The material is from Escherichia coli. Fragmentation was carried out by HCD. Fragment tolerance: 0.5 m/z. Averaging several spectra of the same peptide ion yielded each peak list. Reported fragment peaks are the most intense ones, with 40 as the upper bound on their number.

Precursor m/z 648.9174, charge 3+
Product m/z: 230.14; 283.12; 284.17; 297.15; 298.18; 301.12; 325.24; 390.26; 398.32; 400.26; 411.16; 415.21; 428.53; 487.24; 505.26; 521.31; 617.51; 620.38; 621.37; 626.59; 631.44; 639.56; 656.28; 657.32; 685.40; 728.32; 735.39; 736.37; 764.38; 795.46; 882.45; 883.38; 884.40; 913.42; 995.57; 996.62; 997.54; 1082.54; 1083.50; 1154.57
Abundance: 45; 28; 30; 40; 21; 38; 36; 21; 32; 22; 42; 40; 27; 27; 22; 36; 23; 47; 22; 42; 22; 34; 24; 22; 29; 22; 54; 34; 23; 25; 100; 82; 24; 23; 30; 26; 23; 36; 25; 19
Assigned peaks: 230.14: b2; 283.12: b3-H2O; 284.17: b3-NH3; 297.15: y2; 301.12: b3; 400.26: b9++; 411.16: y4; 487.24: b5; 656.28: y7; 728.32: b8; 913.42: b11
Interpretation: NDAADLGAAGGMGGMGGMGGM[Oxidation]M (prob. 0.45); or NDAADLGAAGGMGGMGGMGGMM[Oxidation] (prob. 0.40); or anything else (prob. 0.15)
Same sequence; the site is what is uncertain.
Source protein: Chaperonin GroEL (groEL, P0A6F5)
Protein's organism: Escherichia coli